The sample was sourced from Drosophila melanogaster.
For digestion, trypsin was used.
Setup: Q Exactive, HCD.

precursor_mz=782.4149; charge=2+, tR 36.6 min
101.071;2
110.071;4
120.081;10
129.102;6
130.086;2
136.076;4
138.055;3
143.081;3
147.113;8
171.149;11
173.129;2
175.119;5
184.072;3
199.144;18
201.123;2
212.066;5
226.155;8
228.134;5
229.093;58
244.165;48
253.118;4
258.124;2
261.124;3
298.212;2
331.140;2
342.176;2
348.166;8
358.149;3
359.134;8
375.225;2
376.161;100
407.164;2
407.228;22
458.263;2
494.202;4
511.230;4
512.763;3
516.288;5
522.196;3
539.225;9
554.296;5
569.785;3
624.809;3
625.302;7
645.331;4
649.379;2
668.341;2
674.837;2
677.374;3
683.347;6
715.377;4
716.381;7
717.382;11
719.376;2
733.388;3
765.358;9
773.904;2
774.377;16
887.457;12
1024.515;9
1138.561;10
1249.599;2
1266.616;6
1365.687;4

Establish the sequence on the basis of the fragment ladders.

Converting the precursor at m/z 782.4149 (2+) to neutral mass gives 1562.815 Da.

y fragments, read from the C-terminus, starting with one water and one proton (19.018):
y1 175.119: +156.101 = R
y(n) 516.288: +341.169 = a stretch of undetermined residues
y(n) 645.331: +129.043 = E
y(n) 774.377: +129.046 = E
y(n) 887.457: +113.080 = L/I
y(n) 1024.515: +137.058 = H
y(n) 1138.561: +114.046 = N
y(n) 1266.616: +128.055 = Q
y(n) 1365.687: +99.071 = V
The whole peptide (MH+) lies 198.14 above the last y ion, matching possibly V + V

The b series goes from the N-terminus, and its starting value is a proton (1.007):
b2 199.144: +198.137 = possibly V + V
b3 298.212: +99.068 = V
b(n) 677.374: +379.162 = a stretch of undetermined residues

What the steps support is {198.137}VQNHLEE{341.169}R; they leave the rest open. L = Leu or Ile.

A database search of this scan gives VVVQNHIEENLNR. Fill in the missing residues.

VV weighs 198.137, for the gap of 198.137.
NLN weighs 341.170, for the gap of 341.169.
The whole peptide comes to 1562.817 Da, against 1562.815 measured.

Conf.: 99%
Assignments: 101.071 -> imm Q, 110.071 -> imm H, 171.149 -> a2, 175.119 -> y1, 199.144 -> b2, 298.212 -> b3, 342.176 -> internal VQN, 512.763 -> y8++, 516.288 -> y4, 569.785 -> y9++, 624.809 -> y10-H2O++, 625.302 -> y10-NH3++, 645.331 -> y5, 649.379 -> a6, 674.837 -> y11-NH3++, 677.374 -> b6, 683.347 -> y11++, 773.904 -> p-NH3++, 774.377 -> y6, 887.457 -> y7, 1024.515 -> y8, 1138.561 -> y9, 1249.599 -> y10-NH3, 1266.616 -> y10, 1365.687 -> y11